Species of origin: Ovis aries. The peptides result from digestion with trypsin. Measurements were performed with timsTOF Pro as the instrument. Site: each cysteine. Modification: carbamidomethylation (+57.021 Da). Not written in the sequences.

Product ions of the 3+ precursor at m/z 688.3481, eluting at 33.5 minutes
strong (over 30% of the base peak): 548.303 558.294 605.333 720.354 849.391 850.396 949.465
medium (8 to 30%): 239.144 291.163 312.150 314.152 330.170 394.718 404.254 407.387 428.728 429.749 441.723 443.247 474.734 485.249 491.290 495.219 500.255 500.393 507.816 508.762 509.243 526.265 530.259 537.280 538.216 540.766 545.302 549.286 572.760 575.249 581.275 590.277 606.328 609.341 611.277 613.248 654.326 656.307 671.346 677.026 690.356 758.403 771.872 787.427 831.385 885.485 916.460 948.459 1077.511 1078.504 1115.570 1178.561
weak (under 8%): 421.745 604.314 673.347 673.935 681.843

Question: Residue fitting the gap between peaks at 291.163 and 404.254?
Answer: A difference of 113.091 is observed; it matches leucine or isoleucine (L/I), residue mass 113.084.

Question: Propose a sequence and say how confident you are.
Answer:
* QKGPDFLVTEVEN[Deamidated]GGSLGSK: 0.99

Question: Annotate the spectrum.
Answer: 291.163 [y3+]; 404.254 [y4+]; 491.290 [y5+]; 548.303 [y6+]; 605.333 [y7+]; 720.354 [y8+]; 849.391 [y9+]; 948.459 [y10+]; 474.734 [y10++]; 1077.511 [y11+]; 1178.561 [y12+]; 526.265 [b5+]; 885.485 [b8+]; 443.247 [b8++]; 1115.570 [b10+]; 558.294 [b10++]; 831.385 [y9-H2O+]; 530.259 [y11-H2O++]; 581.275 [y12-NH3++]; 509.243 [b5-NH3+]; 656.307 [b6-NH3+]; 485.249 [b9-NH3++]; 549.286 [b10-H2O++]; 330.170 [VTE internal]; 850.396 [y9+ isotope]

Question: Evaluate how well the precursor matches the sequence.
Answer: The calculated m/z equals 688.3479; accordingly, the error equals +0.3 ppm.